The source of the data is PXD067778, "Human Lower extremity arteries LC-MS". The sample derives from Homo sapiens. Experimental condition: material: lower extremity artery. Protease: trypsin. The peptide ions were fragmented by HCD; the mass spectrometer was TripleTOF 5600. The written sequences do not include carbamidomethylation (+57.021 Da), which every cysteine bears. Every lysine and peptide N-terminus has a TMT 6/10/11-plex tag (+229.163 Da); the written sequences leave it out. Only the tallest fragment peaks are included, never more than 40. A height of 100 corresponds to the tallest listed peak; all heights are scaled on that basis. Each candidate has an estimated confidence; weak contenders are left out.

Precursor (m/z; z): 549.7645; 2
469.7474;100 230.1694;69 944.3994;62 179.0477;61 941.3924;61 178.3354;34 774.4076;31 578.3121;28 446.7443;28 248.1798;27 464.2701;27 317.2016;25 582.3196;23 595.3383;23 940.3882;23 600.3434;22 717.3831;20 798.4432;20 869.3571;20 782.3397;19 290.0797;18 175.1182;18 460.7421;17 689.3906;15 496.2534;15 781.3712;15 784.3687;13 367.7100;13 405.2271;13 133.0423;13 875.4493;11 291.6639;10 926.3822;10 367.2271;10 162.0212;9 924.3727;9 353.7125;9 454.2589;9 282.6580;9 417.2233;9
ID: SFNRGEC, probability 99%
Calculated mass: 1097.5127 Da
Error: +1.6 ppm
Bond coverage: 5 of 6
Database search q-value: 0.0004
Peak labels: 179.0477 y1 | 317.2016 b1 | 464.2701 b2 | 578.3121 b3 | 367.7100 b4²⁺ | 460.7421 b6²⁺ | 290.0797 y2-H2O | 717.3831 b4-NH3 | 774.4076 b5-NH3 | 133.0423 immonium C(cam) | 230.1694 cleaved tag